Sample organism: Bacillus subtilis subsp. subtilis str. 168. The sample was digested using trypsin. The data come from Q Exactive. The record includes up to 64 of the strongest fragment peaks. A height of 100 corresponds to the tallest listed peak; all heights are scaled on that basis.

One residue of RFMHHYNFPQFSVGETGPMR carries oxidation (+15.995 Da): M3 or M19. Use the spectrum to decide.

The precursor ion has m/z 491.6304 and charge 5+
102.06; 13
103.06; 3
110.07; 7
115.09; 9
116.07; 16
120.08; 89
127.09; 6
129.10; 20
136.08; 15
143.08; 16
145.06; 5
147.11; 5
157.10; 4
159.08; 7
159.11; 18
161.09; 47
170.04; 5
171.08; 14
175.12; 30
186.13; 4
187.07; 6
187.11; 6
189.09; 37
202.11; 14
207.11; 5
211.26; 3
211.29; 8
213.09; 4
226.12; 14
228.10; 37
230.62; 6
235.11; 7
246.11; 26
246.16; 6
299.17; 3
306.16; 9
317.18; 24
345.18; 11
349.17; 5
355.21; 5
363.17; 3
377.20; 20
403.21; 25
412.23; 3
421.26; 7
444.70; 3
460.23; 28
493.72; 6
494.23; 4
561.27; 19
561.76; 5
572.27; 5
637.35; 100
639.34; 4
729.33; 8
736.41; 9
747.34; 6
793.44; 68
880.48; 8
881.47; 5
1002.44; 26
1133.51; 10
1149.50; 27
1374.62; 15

With the modification on M3 there is a fit to y3 at 403.21, y4 at 460.23 and b7 at 1002.44; with it on M19 there is not. Position of the modification: M3. Written out: RFM(ox)HHYNFPQFSVGETGPMR.

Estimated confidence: 98%
Peak assignments: E immonium (102.06) | H immonium (110.07) | F immonium (120.08) | Y immonium (136.08) | y1 (175.12) | y3++ (202.11) | y4++ (230.62) | y2 (306.16) | b5++ (363.17) | y3 (403.21) | b6++ (444.70) | y4 (460.23) | y7-H2O (729.33) | y7 (747.34) | b7 (1002.44) | b8 (1149.50) | b10 (1374.62)